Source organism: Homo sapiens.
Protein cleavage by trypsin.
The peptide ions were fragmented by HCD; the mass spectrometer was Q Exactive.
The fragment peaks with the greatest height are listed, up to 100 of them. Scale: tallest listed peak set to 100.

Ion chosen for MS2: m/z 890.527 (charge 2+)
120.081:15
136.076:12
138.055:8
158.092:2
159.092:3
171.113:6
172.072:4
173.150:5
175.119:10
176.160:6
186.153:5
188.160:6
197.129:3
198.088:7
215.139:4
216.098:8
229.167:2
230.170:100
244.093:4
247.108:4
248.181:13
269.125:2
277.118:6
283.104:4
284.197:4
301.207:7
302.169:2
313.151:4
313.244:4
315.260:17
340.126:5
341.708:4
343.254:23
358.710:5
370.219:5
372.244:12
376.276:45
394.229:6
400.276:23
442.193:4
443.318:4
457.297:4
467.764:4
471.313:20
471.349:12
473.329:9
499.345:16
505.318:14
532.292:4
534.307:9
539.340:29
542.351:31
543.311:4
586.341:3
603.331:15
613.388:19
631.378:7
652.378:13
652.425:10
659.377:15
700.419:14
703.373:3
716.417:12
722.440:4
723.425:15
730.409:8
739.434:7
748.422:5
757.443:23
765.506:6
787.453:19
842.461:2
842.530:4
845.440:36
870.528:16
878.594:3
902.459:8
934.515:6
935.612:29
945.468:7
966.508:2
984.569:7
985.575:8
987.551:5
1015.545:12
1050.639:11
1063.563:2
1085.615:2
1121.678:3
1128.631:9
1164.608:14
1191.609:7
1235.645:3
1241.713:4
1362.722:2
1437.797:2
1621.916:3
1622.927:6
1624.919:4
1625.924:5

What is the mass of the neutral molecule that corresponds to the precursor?
Mass (neutral) 1779.039 Da, computed as (m/z − 1.00728) × 2.

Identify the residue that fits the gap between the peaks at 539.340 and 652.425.
A residue mass of 113.084, that of leucine or isoleucine (L/I), matches the observed gap of 113.085.

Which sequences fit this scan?
(+229.16)-LGVC(+57.02)AN(+0.98)GLLIYK(+229.16)
Posterior probability: 99%

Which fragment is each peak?
Y immonium at 136.076; cleaved tag at 230.170; int AN(+0.98)G at 244.093; int GLL at 284.197; a1 at 315.260; b1 at 343.254; y1 at 376.276; b2 at 400.276; a3 at 471.349; b3 at 499.345; y2 at 539.340; a4 at 631.378; y3 at 652.425; b4 at 659.377; b5 at 730.409; y4 at 765.506; b6 at 845.440; y5 at 878.594; b7 at 902.459; y6 at 935.612; a8 at 987.551; b8 at 1015.545; y7 at 1050.639; y8 at 1121.678; b9 at 1128.631; b10 at 1241.713; y11 at 1437.797

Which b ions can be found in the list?
b1, b2, b3, b4, b5, b6, b7, b8, b9 and b10.

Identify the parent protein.
Band 4.1-like protein 2 (EPB41L2, O43491), residues 421 to 432.

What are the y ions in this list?
y1, y2, y3, y4, y5, y6, y7, y8 and y11.